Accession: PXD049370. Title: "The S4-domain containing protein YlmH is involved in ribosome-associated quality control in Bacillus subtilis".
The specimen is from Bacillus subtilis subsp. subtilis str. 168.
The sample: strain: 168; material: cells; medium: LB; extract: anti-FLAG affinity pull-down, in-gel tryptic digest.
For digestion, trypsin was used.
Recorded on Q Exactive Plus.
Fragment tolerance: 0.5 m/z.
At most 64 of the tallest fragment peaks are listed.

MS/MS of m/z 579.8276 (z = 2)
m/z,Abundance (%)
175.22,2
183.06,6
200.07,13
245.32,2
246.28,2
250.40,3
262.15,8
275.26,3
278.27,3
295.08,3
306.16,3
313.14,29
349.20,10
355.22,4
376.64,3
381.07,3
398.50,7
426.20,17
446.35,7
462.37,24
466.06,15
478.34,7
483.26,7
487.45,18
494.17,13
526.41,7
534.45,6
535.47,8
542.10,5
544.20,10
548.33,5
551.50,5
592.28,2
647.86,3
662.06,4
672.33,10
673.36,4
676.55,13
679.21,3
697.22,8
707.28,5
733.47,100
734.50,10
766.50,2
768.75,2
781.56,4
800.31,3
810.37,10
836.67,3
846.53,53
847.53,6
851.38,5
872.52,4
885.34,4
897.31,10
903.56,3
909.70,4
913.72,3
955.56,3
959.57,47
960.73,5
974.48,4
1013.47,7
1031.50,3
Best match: AQLLGVDLSSR (99%)
PTMs: none
Intensity explained: 65%
Bonds covered: 9 of 10
Source protein: Uncharacterized protein YsfB (ysfB, P94536)
Protein positions: 150-160
Taxon: Bacillus subtilis
Measured neutral mass: 1157.641 Da
Residues the ladder does not order: V6-D7
Fragment matches: y1 175.22; b2-17 183.06; b2 200.07; y2 262.15; b3-18 295.08; b3 313.14; y3 349.20; b4 426.20; y4 462.37; b5 483.26; y10^2 544.20; y6 676.55; b7 697.22; y7 733.47; y7 isotope 734.50; b8 810.37; y8 846.53; y8 isotope 847.53; b9 897.31; y9 959.57; y9 isotope 960.73